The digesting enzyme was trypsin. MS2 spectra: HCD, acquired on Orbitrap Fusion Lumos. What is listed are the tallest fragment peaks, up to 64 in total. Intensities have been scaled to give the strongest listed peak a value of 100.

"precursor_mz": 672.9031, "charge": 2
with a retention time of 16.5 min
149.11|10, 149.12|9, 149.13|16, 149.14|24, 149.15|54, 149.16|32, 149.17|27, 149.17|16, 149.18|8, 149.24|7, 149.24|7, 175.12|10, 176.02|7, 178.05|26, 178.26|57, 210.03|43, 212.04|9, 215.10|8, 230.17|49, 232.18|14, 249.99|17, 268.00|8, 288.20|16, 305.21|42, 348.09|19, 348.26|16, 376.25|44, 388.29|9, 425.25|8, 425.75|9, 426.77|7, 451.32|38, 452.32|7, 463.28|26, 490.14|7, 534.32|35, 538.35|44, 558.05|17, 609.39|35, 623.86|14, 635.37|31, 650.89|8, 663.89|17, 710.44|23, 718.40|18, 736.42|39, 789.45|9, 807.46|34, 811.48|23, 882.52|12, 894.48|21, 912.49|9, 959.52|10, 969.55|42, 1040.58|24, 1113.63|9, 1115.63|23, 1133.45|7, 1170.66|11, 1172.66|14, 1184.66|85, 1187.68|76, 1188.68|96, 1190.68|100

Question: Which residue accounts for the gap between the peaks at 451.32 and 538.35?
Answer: Delta = 87.03; match: serine (S) (residue mass 87.03).

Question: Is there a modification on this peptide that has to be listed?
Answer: Yes, it has a TMTpro tag on the N-terminus and a TMTpro tag on K8.

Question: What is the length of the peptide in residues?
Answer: 8 residues long.

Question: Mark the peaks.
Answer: 451.32 y1+, 538.35 y2+, 609.39 y3+, 710.44 y4+, 811.48 y5+, 882.52 y6+, 969.55 y7+, 376.25 b1+, 463.28 b2+, 534.32 b3+, 635.37 b4+, 736.42 b5+, 807.46 b6+, 894.48 b7+, 718.40 b5-H2O+, 789.45 b6-H2O+, 348.26 a1+, 663.89 parent-H2O++, 305.21 cleaved tag

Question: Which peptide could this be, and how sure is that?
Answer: (+304.21)-ASATTASK(+304.21)
P(correct): 0.99